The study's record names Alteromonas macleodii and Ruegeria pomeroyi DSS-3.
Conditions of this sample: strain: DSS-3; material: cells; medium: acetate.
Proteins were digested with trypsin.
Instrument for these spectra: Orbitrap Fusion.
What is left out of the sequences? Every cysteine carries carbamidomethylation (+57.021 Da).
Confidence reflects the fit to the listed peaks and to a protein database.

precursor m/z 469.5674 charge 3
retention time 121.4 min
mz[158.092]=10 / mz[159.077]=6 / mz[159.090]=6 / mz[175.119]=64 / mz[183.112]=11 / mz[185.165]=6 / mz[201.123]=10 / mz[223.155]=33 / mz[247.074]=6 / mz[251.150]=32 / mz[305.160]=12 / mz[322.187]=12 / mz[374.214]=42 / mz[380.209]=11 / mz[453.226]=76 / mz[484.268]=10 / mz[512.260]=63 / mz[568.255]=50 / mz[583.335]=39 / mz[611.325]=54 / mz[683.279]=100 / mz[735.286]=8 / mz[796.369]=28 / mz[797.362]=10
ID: HLFGGVLDDMFR
Conf.: very strong
Modifications: none; Calculated monoisotopic mass: 1405.6813 Da; Mass error: -0.6 ppm; Intensity explained: 86%; Backbone bonds with an ion: 8 of 11; Taxon: Ruegeria pomeroyi; Order not fixed by the main ion series: H1-L2, F3-G5
Explained peaks: {"y(1)-NH3+": 158.092, "y(1)+": 175.119, "a(2)+": 223.155, "int(DM)": 247.074, "b(2)+": 251.150, "y(2)-NH3+": 305.160, "y(2)+": 322.187, "b(3)-H2O+": 380.209, "y(3)+": 453.226, "a(5)+": 484.268, "b(5)+": 512.260, "y(4)+": 568.255, "a(6)+": 583.335, "b(6)+": 611.325, "y(5)+": 683.279, "y(6)+": 796.369}